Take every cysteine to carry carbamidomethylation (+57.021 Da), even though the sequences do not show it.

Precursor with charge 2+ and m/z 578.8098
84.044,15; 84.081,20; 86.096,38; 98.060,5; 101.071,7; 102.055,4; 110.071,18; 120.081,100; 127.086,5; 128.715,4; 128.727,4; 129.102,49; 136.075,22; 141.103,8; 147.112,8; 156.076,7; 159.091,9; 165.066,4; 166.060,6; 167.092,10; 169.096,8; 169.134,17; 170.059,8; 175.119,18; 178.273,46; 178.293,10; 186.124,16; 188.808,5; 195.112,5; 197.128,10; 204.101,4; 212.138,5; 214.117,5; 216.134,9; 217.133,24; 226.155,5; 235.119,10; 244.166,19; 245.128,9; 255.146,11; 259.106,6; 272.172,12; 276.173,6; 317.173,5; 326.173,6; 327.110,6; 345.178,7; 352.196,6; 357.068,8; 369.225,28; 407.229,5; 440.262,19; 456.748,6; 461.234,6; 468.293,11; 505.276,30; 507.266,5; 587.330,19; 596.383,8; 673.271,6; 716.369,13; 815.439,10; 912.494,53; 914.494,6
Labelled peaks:
y1 +R: 175.119
y2 +P: 272.172
y4 +PA: 440.262
y5 +F: 587.330
y6 +E: 716.369
y7 +V: 815.439
y8 +P: 912.494
y8^2: 456.748
y9^2 +P: 505.276
b2 +FP: 245.128
y2-NH3: 255.146
a2: 217.133
int PVE: 326.173
imm E-H2O: 84.044
imm E: 102.055
imm F: 120.081
Match: FPPVEFPAPR 98%
Mods: none
Elemental formula: C57H81N13O13
Matched intensity: 40%
From protein: Fatty acid synthase (FASN, P49327)
Species: Homo sapiens
Termini: one end was not made by the enzyme
Order not shown by the fragments: P7-A8

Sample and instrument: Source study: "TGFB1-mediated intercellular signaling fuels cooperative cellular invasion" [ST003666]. Species: Homo sapiens. Conditions of this sample: material: conditioned medium; strain: follower subpopulation. Digestion: trypsin. Spectra from Thermo Orbitrap Fusion Lumos Tribrid, fragmentation method HCD.